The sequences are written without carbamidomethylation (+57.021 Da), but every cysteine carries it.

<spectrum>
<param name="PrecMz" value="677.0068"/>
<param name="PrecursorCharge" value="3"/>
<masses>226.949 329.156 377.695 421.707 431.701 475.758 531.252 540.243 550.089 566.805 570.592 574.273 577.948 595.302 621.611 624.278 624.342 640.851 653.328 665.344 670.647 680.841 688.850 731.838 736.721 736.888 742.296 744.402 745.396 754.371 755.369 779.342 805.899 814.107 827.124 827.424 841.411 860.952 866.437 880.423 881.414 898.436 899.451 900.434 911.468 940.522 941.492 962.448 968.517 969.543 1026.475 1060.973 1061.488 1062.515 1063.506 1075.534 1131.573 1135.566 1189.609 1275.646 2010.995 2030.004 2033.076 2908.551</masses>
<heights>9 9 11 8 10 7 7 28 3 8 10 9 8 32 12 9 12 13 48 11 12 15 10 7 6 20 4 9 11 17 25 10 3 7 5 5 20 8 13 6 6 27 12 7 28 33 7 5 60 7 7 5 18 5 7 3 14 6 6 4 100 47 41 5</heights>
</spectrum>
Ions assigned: y4 540.243; y5 653.328; y6 754.371; y6^2 377.695; y7 841.411; y8 898.436; y9 1061.488; y9^2 531.252; y15^2 941.492; b7 968.517; b8 1131.573; b10 1275.646; b11^2 688.850; b12^2 745.396; y8-H2O 880.423; y8-NH3 881.414; b7-H2O^2 475.758; b12-NH3^2 736.888
Matches:
1) FHVQK[hydroxyisobutyryl]EIYGSTLYDSR [0.40]
2) something else [0.60]
Observed mass: 2027.999 Da

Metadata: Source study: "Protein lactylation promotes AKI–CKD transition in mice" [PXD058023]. The sample derives from Mus musculus. Sample conditions: material: kidney. Proteins were subjected to digestion with trypsin. Spectra were acquired on timsTOF Pro. Peaks come from MaxQuant's processed lists, in which most multiply charged fragments are given as 1+.